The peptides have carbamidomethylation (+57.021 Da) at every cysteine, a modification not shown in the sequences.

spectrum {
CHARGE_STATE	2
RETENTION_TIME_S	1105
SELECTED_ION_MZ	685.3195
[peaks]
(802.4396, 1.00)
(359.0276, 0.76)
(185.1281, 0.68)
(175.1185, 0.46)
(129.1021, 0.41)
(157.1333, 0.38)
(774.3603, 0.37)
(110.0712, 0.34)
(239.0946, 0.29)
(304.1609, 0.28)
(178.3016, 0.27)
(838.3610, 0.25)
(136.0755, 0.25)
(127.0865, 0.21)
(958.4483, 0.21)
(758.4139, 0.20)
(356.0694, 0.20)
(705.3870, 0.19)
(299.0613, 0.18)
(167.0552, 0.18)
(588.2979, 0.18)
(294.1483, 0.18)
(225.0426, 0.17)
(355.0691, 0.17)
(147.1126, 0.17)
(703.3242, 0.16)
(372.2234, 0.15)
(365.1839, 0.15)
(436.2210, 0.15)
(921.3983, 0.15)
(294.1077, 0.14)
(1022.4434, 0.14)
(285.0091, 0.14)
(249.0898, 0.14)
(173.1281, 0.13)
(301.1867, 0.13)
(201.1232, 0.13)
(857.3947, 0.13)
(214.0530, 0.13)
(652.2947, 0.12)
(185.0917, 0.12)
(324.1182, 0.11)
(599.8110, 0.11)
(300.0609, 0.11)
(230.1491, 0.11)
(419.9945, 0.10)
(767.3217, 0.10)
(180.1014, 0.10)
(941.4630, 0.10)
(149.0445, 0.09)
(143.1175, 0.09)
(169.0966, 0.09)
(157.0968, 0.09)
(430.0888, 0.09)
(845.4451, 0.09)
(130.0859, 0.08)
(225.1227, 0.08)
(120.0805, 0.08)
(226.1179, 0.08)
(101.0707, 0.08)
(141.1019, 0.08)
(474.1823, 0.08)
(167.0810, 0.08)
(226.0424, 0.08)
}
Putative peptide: LAVTM[Oxidation]ADSEAAM[Oxidation]K (confidence 0.99)
Chemical formula: C55H96N14O22S2 | Calculated monoisotopic mass: 1368.6265 Da | Precursor error: -1.5 ppm | Share of listed intensity explained: 33% | Bond coverage: 8 of 12 | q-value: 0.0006 | Source protein: Endoplasmic reticulum transmembrane protein (O3P69_002627, A0AAW0ULD1) | Position in protein: 129-141
Fragment assignments: y1-H2O 129.1021 | y1-NH3 130.0859 | y1 147.1126 | a2 157.1333 | b2 185.1281 | y2-CH4SO 230.1491 | y2 294.1483 | y3-CH4SO 301.1867 | y3 365.1839 | y4-CH4SO 372.2234 | y4 436.2210 | y6-CH4SO 588.2979 | y6 652.2947 | y7-CH4SO 703.3242 | y7 767.3217 | y8-CH4SO 774.3603 | y8 838.3610 | y9-CH4SO 921.3983 | y10-CH4SO 1022.4434

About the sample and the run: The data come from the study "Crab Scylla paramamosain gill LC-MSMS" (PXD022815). The analysed material came from Scylla paramamosain. The digest was prepared with trypsin. Instrument used: Orbitrap Fusion Lumos. Fragmentation used: HCD.